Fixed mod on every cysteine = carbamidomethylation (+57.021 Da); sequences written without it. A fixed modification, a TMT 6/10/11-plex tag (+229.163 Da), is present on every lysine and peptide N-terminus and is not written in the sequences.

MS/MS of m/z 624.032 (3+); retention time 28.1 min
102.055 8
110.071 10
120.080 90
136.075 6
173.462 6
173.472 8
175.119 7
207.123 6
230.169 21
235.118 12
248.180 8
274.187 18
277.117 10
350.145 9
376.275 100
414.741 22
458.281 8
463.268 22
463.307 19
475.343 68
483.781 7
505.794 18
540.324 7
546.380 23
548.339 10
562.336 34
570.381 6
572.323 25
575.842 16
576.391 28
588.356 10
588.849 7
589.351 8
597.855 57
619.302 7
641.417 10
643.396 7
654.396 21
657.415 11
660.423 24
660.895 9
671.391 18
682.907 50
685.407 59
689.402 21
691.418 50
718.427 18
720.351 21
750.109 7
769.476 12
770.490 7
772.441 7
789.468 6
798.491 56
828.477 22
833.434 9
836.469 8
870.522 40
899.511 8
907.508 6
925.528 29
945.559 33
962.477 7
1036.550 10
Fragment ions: 376.275 = y1, 463.307 = y2, 576.391 = y3, 691.418 = y4, 828.477 = y5, 414.741 = y5²⁺, 925.528 = y6, 463.268 = y6²⁺, 458.281 = b2, 572.323 = b3, 685.407 = b4, 798.491 = b5, 945.559 = b6, 657.415 = a4, 207.123 = int(PH-CO), 235.118 = int(PH), 350.145 = int(PHD), 110.071 = immonium H, 120.080 = immonium F, 230.169 = intact tag
Top hit: IDNIIFPHDLSK, almost certain
Chemical formula: C81[13C]8H142N18[15N]2O23 | Calculated mass: 1869.0766 Da | Bond coverage: 10 of 11 | Source protein: Uncharacterized protein (CTHT_0053710, G0SBI6) | Location: 1362-1373 | Species: Chaetomium thermophilum | Measured neutral mass: 1869.074 Da | Order taken from the database: I1-D2
Apparently also in the isolation window: SASLTFAEITETDVR, 3+, precursor 623.67. Ions: 175.119 = y1, 274.187 = y2, 588.356 = b4, 619.302 = y5, 689.402 = b5, 720.351 = y6, 833.434 = y7, 836.469 = b6, 907.508 = b7, 962.477 = y8, 1036.550 = b8

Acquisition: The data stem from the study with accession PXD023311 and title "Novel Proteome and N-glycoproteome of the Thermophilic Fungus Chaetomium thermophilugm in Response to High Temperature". Organism(s): Thermochaetoides thermophila. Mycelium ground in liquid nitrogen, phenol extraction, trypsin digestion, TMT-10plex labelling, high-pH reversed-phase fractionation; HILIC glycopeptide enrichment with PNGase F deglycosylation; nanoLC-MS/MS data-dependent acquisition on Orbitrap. Recorded for this sample: strain: CGMCC 3.17990; material: mycelium; medium: CCM medium; time: 3 days growth; temperature: 30, 50 and 55 °C mixed in one TMT set; fraction: 11. Proteolysis was carried out with trypsin. How were the spectra acquired? On Q Exactive Plus, using HCD.